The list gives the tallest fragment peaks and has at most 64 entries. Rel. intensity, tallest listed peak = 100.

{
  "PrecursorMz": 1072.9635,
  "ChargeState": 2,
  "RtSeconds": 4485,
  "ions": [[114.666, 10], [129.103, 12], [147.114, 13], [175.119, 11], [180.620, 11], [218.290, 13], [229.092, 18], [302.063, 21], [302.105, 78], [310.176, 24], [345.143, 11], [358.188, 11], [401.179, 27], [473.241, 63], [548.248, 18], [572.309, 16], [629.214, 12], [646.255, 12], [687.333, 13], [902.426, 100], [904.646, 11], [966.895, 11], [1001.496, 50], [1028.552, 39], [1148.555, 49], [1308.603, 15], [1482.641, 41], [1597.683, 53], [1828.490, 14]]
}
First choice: ATNNFDSSC[Carbamidomethyl]FVSQDVYYK
Conf.: very strong
PTMs: carbamidomethylation on C9
Chemical formula: C94H133N23O33S
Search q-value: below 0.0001
Stretches of unproven order: A1-N4, S12-Q13
Peak assignments: y1-H2O at 129.103, y1 at 147.114, NN internal at 229.092, y2 at 310.176, b4 at 401.179, y3 at 473.241, b5 at 548.248, y4 at 572.309, b6-NH3 at 646.255, y5 at 687.333, y7 at 902.426, y8 at 1001.496, y9 at 1148.555, y10 at 1308.603, y12 at 1482.641, y13 at 1597.683

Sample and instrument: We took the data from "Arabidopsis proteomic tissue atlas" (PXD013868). Organism of origin: Arabidopsis thaliana. Atlas of the proteome and phosphoproteome of 30 tissues of Arabidopsis thaliana Col-0, with protein complex profiling by size-exclusion chromatography in leaf, flower and root, and a seed protein chase experiment with cycloheximide or MG132 over 8 to 24 h. Each sample was deeply fractionated offline, so runs are fractions of samples. Sample details: strain: Columbia-0; genotype: wild type. Proteins were proteolysed with trypsin. Fragmentation: HCD; instrument: Q Exactive HF.